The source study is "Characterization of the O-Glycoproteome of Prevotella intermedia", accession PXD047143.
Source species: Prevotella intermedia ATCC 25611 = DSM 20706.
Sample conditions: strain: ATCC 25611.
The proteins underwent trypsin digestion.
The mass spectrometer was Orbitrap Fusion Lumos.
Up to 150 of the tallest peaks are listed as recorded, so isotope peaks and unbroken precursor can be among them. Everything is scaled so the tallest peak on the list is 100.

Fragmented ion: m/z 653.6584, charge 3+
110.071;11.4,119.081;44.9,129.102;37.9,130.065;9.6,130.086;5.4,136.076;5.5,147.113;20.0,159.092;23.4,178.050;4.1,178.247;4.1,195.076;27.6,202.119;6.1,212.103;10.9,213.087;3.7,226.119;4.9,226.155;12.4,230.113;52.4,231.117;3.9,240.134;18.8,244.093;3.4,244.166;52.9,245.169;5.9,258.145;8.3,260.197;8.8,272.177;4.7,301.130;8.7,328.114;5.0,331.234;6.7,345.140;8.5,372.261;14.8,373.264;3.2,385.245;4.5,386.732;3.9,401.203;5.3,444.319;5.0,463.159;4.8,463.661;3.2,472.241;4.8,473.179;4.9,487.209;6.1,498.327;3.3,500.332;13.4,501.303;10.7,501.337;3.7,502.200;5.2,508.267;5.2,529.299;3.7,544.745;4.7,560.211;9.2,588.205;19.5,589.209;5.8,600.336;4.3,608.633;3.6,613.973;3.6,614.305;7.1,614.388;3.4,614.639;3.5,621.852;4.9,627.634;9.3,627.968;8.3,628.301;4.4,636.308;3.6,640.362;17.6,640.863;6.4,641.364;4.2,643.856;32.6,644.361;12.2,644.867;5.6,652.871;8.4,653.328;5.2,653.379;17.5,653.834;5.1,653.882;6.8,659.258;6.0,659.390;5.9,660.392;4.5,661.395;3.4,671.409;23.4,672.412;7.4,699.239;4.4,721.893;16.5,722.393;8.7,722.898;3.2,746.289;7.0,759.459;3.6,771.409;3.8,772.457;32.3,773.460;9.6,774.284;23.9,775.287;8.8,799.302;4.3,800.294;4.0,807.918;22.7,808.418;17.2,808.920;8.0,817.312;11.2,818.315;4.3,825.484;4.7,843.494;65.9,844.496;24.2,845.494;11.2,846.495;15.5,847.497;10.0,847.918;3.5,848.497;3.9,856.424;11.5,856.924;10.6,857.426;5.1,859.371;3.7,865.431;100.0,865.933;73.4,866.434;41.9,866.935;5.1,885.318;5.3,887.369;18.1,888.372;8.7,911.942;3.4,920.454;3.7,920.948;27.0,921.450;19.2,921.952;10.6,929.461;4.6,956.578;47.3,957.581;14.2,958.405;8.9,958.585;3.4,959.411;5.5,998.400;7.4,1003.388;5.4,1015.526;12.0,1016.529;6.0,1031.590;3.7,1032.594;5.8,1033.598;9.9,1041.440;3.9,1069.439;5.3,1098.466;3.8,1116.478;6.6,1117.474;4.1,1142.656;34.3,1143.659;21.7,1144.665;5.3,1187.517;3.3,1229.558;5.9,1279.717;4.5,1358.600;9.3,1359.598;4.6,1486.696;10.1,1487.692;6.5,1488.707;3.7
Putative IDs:
1) TQDGDYHWIATGIEKPK [99%]
Modified residues: none
Chemical formula: C88H131N23O28
Monoisotopic mass: 1957.9534 Da
Error: -0.0 ppm
Explained intensity: 65%
Cleavages seen: 15 of 16
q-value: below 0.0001
Observed mass: 1957.953 Da
Stretches of unproven order: G4-D5
Peak assignments: 110.07 Imm-H, 129.10 y1-18, 130.09 y1-17, 136.08 Imm-Y, 147.11 y1, 159.09 Imm-W, 202.12 a2, 212.10 b2-18, 213.09 b2-17, 226.16 y2-18, 230.11 b2, 231.12 b2 isotope, 240.13 EK-18 internal, 244.09 QD internal, 244.17 y2, 245.17 y2 isotope, 258.15 EK internal, 301.13 YH internal, 328.11 b3-17, 345.14 b3, 372.26 y3, 373.26 y3 isotope, 386.73 y7(2+), 401.20 TGIE internal, 473.18 GDYH internal, 487.21 YHW internal, 501.30 y4, 502.20 b8(2+), 508.27 HWIA internal, 614.39 y5, 640.36 y11(2+), 640.86 y11(2+) isotope, 641.36 y11(2+) 2nd isotope, 671.41 y6, 672.41 y6 isotope, 721.89 y12(2+), 722.39 y12(2+) isotope, 722.90 y12(2+) 2nd isotope, 772.46 y7, 773.46 y7 isotope, 799.30 b7-18, 807.92 y14(2+), 808.42 y14(2+) isotope, 808.92 y14(2+) 2nd isotope, 817.31 b7, 818.32 b7 isotope, 825.48 y8-18, 843.49 y8, 844.50 y8 isotope, 845.49 y8 2nd isotope, 856.42 y15-18(2+), 856.92 y15-18(2+) isotope, 857.43 y15-18(2+) 2nd isotope, 865.43 y15(2+), 865.93 y15(2+) isotope, 866.43 y15(2+) 2nd isotope, 866.94 y15(2+) 3rd isotope, 920.45 y16-18(2+), 920.95 y16-17(2+), 921.45 y16-17(2+) isotope, 921.95 y16-17(2+) 2nd isotope, 929.46 y16(2+), 956.58 y9, 957.58 y9 isotope, 958.59 y9 2nd isotope, 1003.39 b8, 1098.47 b9-18, 1116.48 b9, 1117.47 b9 isotope, 1142.66 y10, 1143.66 y10 isotope, 1144.67 y10 2nd isotope, 1187.52 b10, 1279.72 y11